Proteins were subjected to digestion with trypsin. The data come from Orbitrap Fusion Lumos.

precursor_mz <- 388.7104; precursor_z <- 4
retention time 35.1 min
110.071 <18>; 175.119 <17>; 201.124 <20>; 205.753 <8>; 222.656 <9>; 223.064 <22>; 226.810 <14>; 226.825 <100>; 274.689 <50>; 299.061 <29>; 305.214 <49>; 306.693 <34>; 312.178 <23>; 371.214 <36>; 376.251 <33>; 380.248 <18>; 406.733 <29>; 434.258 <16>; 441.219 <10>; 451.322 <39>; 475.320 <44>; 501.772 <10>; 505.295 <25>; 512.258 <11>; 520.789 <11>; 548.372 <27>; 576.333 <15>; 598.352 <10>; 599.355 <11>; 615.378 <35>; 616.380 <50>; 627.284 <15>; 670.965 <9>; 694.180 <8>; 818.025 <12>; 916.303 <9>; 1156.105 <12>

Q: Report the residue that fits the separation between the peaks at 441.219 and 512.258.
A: The spacing comes out at 71.039. That corresponds to alanine (A), residue mass 71.037.

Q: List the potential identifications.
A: (+304.21)-AVHQ(+0.98)ALDAEHR
Probability: 0.99
Not ruled out: none close

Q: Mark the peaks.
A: 175.119 y(1), 312.178 y(2), 441.219 y(3), 512.258 y(4), 627.284 y(5), 376.251 b(1), 475.320 b(2), 306.693 b(3)^2, 371.214 b(4)^2, 406.733 b(5)^2, 520.789 b(7)^2, 110.071 Imm-H, 305.214 cleaved tag

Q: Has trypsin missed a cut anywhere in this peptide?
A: Zero.

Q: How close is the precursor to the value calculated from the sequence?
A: Referenced to the computed m/z of 388.7104, the error is -0.1 ppm.